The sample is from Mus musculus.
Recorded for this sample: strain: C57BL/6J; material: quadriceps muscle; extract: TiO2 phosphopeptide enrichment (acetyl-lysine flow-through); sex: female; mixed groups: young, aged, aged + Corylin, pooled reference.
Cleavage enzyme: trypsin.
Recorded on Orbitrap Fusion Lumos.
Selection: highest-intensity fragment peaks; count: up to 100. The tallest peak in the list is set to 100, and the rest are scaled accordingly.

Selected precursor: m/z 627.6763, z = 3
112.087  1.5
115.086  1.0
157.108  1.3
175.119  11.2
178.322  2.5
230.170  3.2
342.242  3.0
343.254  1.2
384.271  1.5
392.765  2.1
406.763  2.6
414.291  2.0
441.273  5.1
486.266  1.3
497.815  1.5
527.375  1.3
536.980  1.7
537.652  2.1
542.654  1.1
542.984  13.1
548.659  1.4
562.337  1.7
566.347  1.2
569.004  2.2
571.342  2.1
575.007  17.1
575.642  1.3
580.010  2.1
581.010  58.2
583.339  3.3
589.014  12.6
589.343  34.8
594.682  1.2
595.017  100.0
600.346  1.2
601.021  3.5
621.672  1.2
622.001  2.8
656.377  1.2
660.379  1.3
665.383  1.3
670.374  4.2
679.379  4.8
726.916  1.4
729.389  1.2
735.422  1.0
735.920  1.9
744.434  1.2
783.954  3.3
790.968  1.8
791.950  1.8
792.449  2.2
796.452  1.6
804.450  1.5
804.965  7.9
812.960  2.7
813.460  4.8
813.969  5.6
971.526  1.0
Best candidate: [+229.1629]-LAIRES[+79.9663]IESEIRR (confidence 99%)
Elemental formula: C74[13C]4H139N23[15N]O27P | Theoretical neutral mass: 1880.0084 Da | Precursor mass error: -0.7 ppm | Matched intensity: 43% | Cleavages seen: 7 of 12 | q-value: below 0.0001 | Measured neutral mass: 1880.007 Da | Order not fixed by the main ion series: S6-E8, S9-R12
Assignments: immonium R-NH3 = 112.087, y1-H2O = 157.108, y1 = 175.119, tag ion = 230.170, b4 2+ = 342.242, b1 = 343.254, b5 2+ = 406.763, b2 = 414.291, b6-H3PO4 2+ = 441.273, y8-H3PO4 2+ = 486.266, b7-H3PO4 2+ = 497.815, b3 = 527.375, b8-H3PO4 2+ = 562.337, precursor-H3PO4 3+ = 595.017, precursor-H2O 3+ = 621.672, precursor-NH3 3+ = 622.001, y5 = 660.379, b10-H3PO4 2+ = 670.374, b11-H3PO4 2+ = 726.916, b12-H3PO4 2+ = 804.965, y8-H3PO4 = 971.526